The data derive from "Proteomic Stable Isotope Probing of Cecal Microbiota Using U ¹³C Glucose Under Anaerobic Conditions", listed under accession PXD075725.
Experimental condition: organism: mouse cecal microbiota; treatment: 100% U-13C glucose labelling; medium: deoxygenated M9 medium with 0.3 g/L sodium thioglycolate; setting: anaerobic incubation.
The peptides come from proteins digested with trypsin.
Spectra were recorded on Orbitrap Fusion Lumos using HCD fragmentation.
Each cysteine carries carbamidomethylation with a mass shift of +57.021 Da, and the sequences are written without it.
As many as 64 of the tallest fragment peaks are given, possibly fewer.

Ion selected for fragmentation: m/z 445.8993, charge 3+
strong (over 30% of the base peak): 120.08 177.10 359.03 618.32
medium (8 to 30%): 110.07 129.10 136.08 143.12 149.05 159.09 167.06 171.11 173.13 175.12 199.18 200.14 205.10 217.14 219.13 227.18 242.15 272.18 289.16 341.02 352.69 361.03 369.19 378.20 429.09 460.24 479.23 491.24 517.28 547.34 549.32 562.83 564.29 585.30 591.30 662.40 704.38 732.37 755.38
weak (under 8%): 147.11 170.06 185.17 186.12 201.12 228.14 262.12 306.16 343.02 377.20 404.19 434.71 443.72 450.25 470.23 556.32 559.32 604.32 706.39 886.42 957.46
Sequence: IDREAFLNAMR 0.95
Modifications: none | Chemical formula: C57H94N18O17S | Monoisotopic mass: 1334.6765 Da | Mass error: -0.3 ppm | Cleavages seen: 6 of 10 | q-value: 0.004 | Order not shown by the fragments: I1-A5
Peaks accounted for: y1 (175.12); y2 (306.16); y3 (377.20); y4 (491.24); y5 (604.32); b5 (585.30); b6 (732.37); a2 (201.12); a6 (704.38); imm(F) (120.08)